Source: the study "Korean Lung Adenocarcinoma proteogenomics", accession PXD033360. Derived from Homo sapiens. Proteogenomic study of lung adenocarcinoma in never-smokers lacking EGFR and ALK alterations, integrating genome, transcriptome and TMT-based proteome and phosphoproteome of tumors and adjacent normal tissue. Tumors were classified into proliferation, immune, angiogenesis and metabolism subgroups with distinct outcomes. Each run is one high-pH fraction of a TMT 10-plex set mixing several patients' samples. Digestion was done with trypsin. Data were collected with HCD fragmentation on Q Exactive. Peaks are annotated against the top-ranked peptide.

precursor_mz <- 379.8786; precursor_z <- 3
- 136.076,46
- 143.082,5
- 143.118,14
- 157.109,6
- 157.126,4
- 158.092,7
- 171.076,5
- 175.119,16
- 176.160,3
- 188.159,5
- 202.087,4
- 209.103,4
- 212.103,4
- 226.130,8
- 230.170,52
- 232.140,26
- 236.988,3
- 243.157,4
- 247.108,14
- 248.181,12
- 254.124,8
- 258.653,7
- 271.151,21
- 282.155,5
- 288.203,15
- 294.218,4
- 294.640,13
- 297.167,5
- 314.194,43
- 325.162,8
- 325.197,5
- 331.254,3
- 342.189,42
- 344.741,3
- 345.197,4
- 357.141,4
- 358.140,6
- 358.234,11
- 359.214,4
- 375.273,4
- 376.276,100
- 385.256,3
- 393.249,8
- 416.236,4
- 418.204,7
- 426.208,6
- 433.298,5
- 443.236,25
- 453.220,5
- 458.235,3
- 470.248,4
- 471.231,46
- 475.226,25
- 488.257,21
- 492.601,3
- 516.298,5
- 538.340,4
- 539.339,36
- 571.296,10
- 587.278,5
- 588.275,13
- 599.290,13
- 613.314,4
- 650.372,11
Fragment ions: 136.076: Imm-Y, 230.170: cleaved tag, 243.157: a2, 254.124: b2-17, 271.151: b2, 314.194: a3, 325.162: b3-17, 342.189: b3, 376.276: y1, 443.236: a4, 453.220: b4-18, 471.231: b4, 539.339: y2, 571.296: a5, 599.290: b5, 650.372: y3-17
Ranking:
1. RNAEQYK(tmt): 98%
Modified residues: a TMT 6/10/11-plex tag on K7
Chemical formula: C46[13C]4H81N14[15N]O15
Precursor mass error: -0.1 ppm
Explained intensity: 57%
Bond coverage: 5 of 6
Species: Homo sapiens
Measured neutral mass: 1136.614 Da